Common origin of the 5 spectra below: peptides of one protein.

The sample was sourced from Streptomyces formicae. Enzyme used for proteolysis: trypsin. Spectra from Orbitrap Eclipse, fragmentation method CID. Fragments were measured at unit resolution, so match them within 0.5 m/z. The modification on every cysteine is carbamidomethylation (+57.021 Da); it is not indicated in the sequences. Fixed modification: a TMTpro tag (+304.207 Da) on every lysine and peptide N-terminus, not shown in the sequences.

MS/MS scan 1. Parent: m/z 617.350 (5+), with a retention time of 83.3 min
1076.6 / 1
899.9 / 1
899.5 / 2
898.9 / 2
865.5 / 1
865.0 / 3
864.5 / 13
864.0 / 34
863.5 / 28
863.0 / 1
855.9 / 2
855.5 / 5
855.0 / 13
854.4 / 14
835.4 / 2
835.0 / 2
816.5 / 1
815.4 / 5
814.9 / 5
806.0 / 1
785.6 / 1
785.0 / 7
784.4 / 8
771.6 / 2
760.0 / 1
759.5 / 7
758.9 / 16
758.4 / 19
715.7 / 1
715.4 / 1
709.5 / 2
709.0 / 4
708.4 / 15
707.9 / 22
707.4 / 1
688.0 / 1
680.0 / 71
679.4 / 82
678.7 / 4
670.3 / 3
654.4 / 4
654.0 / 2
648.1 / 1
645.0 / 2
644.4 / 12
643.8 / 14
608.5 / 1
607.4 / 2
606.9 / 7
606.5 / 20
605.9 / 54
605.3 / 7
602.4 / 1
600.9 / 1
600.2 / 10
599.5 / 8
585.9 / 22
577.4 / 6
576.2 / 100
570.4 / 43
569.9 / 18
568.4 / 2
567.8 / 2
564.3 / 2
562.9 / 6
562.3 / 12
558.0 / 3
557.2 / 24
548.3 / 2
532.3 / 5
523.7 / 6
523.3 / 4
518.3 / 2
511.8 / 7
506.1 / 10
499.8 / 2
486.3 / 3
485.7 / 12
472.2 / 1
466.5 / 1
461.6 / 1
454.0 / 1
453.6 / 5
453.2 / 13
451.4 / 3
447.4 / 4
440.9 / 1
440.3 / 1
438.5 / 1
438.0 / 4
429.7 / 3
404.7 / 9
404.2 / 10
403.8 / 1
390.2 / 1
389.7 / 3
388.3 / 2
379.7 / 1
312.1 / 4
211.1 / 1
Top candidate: LNMDKFPLTGAYTTYAVHK, confident, 99%
Identified fragments: {"y1": 451.4, "y6^2+": 511.8, "y7^2+": 562.3, "y8^2+": 643.8, "y10^2+": 707.9, "y11^2+": 758.9, "y11^3+": 506.1, "y12^2+": 814.9, "y13^3+": 576.2, "b2": 532.3, "b5^2+": 605.9, "b8^2+": 784.4, "b11^2+": 898.9, "y2-H2O": 570.4, "y9^2+ or b6^2+": 679.4, "y13-H2O^2+ or b10-H2O^2+": 854.4, "y13^2+ or b10^2+": 863.5}

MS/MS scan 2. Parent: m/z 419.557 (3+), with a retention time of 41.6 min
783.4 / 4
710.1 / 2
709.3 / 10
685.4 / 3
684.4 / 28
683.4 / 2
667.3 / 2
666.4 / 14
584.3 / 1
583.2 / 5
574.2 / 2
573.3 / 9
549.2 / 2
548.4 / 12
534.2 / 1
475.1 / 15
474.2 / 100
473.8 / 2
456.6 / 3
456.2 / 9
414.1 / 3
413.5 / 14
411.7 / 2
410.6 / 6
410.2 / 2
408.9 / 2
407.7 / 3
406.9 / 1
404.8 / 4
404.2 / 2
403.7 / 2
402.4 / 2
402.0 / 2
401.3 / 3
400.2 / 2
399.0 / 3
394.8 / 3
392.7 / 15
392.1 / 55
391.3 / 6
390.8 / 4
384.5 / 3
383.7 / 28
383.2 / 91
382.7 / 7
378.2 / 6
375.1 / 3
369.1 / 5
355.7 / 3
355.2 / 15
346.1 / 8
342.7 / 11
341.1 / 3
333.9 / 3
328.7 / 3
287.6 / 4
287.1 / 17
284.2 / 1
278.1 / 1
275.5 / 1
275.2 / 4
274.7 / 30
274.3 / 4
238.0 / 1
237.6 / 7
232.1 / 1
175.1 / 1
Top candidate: DYTVGANGR, confident, 99%
Identified fragments: {"y3": 346.1, "y5": 474.2, "y5^2+": 237.6, "y6": 573.3, "y6^2+": 287.1, "b2": 583.2, "b3": 684.4, "b3^2+": 342.7, "b4": 783.4, "b4^2+": 392.7, "b6^2+": 456.2, "b3-H2O": 666.4, "b4-H2O^2+": 383.2, "parent-H2O^3+": 413.5, "y5 M+1": 475.1, "y6 M+1": 574.2, "b2 M+1": 584.3, "b3-H2O M+1": 667.3, "b3 M+1": 685.4}

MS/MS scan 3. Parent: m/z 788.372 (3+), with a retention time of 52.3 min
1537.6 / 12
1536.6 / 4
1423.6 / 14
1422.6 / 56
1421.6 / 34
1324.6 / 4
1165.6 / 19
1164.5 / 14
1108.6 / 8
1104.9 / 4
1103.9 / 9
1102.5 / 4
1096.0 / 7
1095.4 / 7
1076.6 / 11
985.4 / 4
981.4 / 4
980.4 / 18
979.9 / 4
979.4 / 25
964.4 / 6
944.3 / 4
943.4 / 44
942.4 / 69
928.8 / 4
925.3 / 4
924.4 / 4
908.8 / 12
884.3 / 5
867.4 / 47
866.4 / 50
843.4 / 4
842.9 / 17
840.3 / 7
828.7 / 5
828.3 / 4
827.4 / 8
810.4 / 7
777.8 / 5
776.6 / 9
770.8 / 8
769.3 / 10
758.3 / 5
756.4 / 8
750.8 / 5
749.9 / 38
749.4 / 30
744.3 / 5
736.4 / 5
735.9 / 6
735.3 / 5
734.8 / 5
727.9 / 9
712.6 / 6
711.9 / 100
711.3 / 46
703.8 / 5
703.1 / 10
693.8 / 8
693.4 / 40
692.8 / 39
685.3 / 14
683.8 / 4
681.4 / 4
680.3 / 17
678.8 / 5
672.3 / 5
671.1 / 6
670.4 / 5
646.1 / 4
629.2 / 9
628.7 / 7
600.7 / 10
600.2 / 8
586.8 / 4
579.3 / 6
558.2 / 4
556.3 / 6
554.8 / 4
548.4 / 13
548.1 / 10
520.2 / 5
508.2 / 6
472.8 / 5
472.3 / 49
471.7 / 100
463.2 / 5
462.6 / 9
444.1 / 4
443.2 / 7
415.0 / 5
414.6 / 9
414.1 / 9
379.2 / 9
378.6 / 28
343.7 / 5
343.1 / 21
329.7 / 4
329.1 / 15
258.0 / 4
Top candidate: QDHAADPCGQIGETAAFDR, confident, 99%
Identified fragments: {"y4": 508.2, "y5": 579.3, "y6": 680.3, "y8": 866.4, "y9": 979.4, "y11": 1164.5, "y12": 1324.6, "y13": 1421.6, "y13^2+": 711.3, "y17^2+": 908.8, "b2": 548.1, "b3": 685.3, "b3^2+": 343.1, "b4": 756.4, "b4^2+": 378.6, "b5": 827.4, "b5^2+": 414.1, "b6": 942.4, "b6^2+": 471.7, "b8^2+": 600.7, "b9^2+": 629.2, "b10^2+": 692.8, "b11^2+": 749.4, "b13^2+": 842.9, "b5-NH3": 810.4, "b6-H2O": 924.4, "b12-NH3": 1537.6, "y6 M+1": 681.4, "b5 M+1": 828.3, "b6 M+1": 943.4}

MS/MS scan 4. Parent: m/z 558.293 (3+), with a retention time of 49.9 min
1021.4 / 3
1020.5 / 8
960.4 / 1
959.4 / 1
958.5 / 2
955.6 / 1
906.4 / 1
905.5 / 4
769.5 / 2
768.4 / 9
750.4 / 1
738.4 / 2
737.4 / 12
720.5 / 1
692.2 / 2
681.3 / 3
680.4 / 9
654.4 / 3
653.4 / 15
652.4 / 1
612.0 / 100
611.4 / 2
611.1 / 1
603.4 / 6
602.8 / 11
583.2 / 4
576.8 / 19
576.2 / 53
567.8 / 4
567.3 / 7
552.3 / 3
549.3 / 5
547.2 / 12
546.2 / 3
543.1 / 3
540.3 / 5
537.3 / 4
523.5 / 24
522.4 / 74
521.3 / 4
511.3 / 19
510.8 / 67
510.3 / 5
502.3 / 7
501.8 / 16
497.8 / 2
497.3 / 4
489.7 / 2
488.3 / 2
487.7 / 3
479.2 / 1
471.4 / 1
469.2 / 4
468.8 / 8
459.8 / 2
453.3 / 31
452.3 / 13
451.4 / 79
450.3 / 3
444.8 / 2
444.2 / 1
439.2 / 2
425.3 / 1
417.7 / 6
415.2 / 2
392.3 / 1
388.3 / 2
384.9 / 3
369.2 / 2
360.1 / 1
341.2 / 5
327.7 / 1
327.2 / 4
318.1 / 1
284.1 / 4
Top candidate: SCQGPADMAK, confident, 99%
Identified fragments: {"y1": 451.4, "y2": 522.4, "y3": 653.4, "y3^2+": 327.2, "y4": 768.4, "y6^2+": 468.8, "y7^2+": 497.3, "b3": 680.4, "b4": 737.4, "b5^2+": 417.7, "b6": 905.5, "b6^2+": 453.3, "b7": 1020.5, "b7^2+": 510.8, "b8^2+": 576.2, "b9^2+": 612.0, "b7-H2O^2+": 501.8, "b9-H2O^2+": 602.8, "y1 M+1": 452.3, "y2 M+1": 523.5, "y3 M+1": 654.4, "b3 M+1": 681.3, "b4 M+1": 738.4, "y4 M+1": 769.5, "b6 M+1": 906.4, "b7 M+1": 1021.4}

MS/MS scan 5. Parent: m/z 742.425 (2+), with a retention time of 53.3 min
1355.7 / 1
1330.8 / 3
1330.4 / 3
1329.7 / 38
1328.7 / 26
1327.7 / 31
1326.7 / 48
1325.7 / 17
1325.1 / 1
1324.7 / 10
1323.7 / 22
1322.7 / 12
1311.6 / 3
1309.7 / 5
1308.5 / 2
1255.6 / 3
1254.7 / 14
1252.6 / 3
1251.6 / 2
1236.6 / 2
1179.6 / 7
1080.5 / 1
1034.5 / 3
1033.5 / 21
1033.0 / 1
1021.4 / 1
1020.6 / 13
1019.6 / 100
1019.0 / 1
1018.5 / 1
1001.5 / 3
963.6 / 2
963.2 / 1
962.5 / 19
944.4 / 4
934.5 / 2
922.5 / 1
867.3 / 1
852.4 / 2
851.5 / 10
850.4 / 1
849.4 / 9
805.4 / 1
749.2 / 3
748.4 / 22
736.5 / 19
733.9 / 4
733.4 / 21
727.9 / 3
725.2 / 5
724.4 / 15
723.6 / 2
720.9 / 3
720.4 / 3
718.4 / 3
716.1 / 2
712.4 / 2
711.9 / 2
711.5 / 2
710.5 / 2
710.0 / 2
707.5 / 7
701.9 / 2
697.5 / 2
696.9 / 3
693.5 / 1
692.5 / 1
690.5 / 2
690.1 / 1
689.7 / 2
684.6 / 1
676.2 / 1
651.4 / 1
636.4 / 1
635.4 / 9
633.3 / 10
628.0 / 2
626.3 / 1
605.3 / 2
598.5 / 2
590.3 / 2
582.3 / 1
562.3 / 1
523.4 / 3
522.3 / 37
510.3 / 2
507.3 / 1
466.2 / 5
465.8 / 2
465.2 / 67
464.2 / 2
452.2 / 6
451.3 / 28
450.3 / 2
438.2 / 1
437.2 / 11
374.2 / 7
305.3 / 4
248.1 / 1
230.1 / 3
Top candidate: CPADTIAK, confident, 99%
Identified fragments: {"y1": 451.3, "y2": 522.3, "y3": 635.4, "y4": 736.5, "y5": 851.5, "y7": 1019.6, "y7^2+": 510.3, "b1": 465.2, "b3": 633.3, "b4": 748.4, "b5": 849.4, "b6": 962.5, "b7": 1033.5, "y4-H2O": 718.4, "y7-H2O": 1001.5, "b6-H2O": 944.4, "a1": 437.2, "a4": 720.4, "parent-H2O^2+": 733.4, "y1 M+1": 452.2, "y2 M+1": 523.4, "y3 M+1": 636.4, "b5 M+1": 850.4, "y5 M+1": 852.4, "y7 M+1": 1020.6, "b7 M+1": 1034.5}

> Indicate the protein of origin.
Alkaline phosphatase (KY5_4199c, A0A291QCJ4).

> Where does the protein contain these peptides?
DYTVGANGR (72-80), LNMDKFPLTGAYTTYAVHK (81-99), SCQGPADMAK (175-184), CPADTIAK (185-192), QDHAADPCGQIGETAAFDR (340-358).

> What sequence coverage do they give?
65/461 residues (14%).